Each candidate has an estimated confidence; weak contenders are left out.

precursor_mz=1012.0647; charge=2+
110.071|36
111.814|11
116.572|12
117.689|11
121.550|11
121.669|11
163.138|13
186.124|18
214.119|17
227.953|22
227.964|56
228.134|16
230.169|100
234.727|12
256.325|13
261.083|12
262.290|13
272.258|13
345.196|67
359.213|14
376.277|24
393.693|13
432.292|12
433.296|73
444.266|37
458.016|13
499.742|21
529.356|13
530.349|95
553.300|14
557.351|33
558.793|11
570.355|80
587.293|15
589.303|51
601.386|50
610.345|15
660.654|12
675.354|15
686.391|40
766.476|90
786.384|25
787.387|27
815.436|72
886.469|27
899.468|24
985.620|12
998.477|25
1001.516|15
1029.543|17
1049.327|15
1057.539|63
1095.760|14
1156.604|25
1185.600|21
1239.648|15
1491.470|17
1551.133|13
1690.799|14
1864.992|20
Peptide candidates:
#1 (+229.16)-DVLEEAGNVTPVHGK(+229.16), probability 99%
Formula: C83[13C]8H149N21[15N]2O28 | Calculated monoisotopic mass: 2022.1151 Da | Explained intensity: 51% | Bond coverage: 12 of 14 | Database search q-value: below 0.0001 | From protein: 26S proteasome non-ATPase regulatory subunit 13 (Rpn9, Q7KMP8) | Precursor neutral mass: 2022.115 Da | Residues whose order the peaks leave open: G7-N8, P11-V12
Marked peaks: y1 at 376.28 | y2 at 433.30 | y3 at 570.36 | y5 at 766.48 | b1 at 345.20 | b2 at 444.27 | b3 at 557.35 | b4 at 686.39 | b5 at 815.44 | b6 at 886.47 | b8 at 1057.54 | b9 at 1156.60 | b10-H2O at 1239.65 | a3 at 529.36 | a8 at 1029.54 | internal NV-CO at 186.12 | internal NV at 214.12 | Imm-H at 110.07 | intact tag at 230.17

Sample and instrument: organism=Drosophila melanogaster. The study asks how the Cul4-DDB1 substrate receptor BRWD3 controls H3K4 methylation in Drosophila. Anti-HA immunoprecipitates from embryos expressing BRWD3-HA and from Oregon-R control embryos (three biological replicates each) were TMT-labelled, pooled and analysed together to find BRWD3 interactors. Experimental condition: material: embryos; time: 18-24 h after egg laying; extract: anti-HA immunoprecipitation; mixed conditions: BRWD3-HA IP and Oregon-R control IP, 3 replicates each. The protein sample was treated with trypsin for digestion. The instrument in this experiment was Orbitrap Fusion; ions were fragmented by HCD.